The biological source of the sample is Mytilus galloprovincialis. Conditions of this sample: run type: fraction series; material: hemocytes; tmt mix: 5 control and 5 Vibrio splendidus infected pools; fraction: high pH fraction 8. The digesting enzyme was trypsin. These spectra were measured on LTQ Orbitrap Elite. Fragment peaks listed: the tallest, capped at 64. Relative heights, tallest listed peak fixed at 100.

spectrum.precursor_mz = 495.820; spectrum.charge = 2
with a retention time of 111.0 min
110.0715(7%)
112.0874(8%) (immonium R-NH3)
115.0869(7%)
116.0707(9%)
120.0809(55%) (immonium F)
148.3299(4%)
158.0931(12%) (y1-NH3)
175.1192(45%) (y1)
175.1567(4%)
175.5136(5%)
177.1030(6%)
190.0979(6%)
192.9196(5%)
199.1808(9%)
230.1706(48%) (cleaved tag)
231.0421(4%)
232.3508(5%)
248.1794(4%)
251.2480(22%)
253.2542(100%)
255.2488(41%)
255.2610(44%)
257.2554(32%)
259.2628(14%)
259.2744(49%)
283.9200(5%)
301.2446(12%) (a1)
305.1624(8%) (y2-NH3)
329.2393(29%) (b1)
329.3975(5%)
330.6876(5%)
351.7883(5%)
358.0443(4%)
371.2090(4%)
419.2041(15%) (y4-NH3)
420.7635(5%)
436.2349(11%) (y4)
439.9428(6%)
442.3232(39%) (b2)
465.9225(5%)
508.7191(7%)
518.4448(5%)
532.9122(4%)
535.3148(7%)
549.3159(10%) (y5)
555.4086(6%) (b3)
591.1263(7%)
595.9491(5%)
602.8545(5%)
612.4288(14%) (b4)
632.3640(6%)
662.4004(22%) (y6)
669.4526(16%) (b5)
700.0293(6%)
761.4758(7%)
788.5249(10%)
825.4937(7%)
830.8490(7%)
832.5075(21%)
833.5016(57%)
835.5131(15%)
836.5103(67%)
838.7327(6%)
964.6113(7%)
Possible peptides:
* [+229.1629]-VLIGGFR [confident, 99%]
Mods: a TMT 6/10/11-plex tag on the N-terminus
Calculated monoisotopic mass: 989.6225 Da
Share of listed intensity explained: 34%
Backbone bonds with an ion: 6 of 6
Source protein: Uncharacterized protein (MGAL_10B063325, A0A8B6DED3)
Protein's organism: Mytilus galloprovincialis
Observed mass: 989.625 Da
Residues the ladder does not order: none